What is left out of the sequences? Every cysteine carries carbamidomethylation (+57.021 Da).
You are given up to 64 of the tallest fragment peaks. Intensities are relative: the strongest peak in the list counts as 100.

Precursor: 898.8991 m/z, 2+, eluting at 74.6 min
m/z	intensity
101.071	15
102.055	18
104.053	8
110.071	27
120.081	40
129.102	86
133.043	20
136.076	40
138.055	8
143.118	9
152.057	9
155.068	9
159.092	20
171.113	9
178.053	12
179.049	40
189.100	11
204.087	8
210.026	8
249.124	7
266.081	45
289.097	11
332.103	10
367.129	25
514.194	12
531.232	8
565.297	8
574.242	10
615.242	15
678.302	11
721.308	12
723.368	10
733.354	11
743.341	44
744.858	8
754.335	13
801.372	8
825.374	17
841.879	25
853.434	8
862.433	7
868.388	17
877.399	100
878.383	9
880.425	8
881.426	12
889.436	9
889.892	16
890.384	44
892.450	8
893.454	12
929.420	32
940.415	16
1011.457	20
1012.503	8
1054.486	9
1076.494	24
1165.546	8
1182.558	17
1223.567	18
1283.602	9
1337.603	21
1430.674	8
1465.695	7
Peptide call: [Carbamyl]-AGCKNFFWKTFTSC
Chance of being right: 80%
Close rivals: another sequence or form [20%]
Annotation: [(266.081, "y2"), (890.384, "precursor-NH3^2"), (743.341, "y6"), (120.081, "Imm-F"), (179.049, "y1"), (929.420, "y7"), (841.879, "y13^2"), (367.129, "y3"), (1076.494, "y8"), (1337.603, "y10"), (133.043, "Imm-C(cam)"), (159.092, "Imm-W"), (1223.567, "y9"), (868.388, "b7"), (1182.558, "b9"), (889.892, "precursor-H2O^2"), (615.242, "y5"), (721.308, "b6"), (514.194, "y4"), (733.354, "y11^2"), (332.103, "b3"), (574.242, "b5"), (1283.602, "b10"), (801.372, "b13-NH3^2"), (1430.674, "b11"), (249.124, "internal TF"), (1465.695, "y11")]

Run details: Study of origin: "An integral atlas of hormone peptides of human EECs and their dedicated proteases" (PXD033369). Sampled organism(s): Homo sapiens. Human ileum-derived organoids with doxycycline-inducible NEUROG3 were differentiated into enteroendocrine cells to study prohormone processing. CRISPR-Cas9 knockouts of hormone-processing proteases (PCSK1, PCSK2, PCSK1/PCSK2, CPE, CPB1 and others) were compared with parental and wild-type sibling clones by peptidomics of intracellular lysates and stimulated secretomes, in technical triplicates. Sample details: genotype: CPE knockout. Digestion: trypsin. Recorded on Orbitrap Exploris 480.